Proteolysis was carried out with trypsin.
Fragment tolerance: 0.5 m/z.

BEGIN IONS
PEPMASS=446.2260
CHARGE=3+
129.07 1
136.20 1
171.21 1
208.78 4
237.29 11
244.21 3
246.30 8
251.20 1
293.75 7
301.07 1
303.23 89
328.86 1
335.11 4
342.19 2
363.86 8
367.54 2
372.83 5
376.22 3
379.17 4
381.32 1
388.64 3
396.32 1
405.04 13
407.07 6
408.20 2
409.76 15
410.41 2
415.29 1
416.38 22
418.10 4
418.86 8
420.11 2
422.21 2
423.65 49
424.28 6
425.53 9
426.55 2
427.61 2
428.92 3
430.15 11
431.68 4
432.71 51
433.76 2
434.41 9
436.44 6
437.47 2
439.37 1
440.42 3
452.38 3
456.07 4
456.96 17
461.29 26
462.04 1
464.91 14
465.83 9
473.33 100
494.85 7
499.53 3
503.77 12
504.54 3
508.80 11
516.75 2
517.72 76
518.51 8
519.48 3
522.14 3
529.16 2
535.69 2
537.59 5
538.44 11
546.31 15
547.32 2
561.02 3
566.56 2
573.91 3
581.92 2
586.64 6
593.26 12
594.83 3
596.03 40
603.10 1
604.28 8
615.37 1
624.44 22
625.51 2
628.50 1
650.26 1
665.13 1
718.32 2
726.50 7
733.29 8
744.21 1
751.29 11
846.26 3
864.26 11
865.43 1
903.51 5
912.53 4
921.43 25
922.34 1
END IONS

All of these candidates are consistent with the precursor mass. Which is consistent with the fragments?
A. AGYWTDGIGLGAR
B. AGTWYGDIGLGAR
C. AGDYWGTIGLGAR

Result: C, AGDYWGTIGLGAR. Counting the matched b and y ions gives 13 for A, 13 for B and 20 for C.

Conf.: 99%
Peaks accounted for:
237.29  y5(2+)
244.21  b3
246.30  y2
293.75  y6(2+)
303.23  y3
372.83  y8(2+)
376.22  b7(2+)
416.38  y4
423.65  b8-H2O(2+)
432.71  b8(2+)
456.96  y9-H2O(2+)
461.29  b9(2+)
473.33  y5
508.80  b10-H2O(2+)
517.72  b10(2+)
538.44  y10-H2O(2+)
546.31  b11(2+)
581.92  b12(2+)
593.26  b5
596.03  y11-H2O(2+)
624.44  y12-H2O(2+)
733.29  b7-H2O
751.29  b7
864.26  b8
865.43  b8 13C
912.53  y9-H2O
921.43  b9
922.34  b9 13C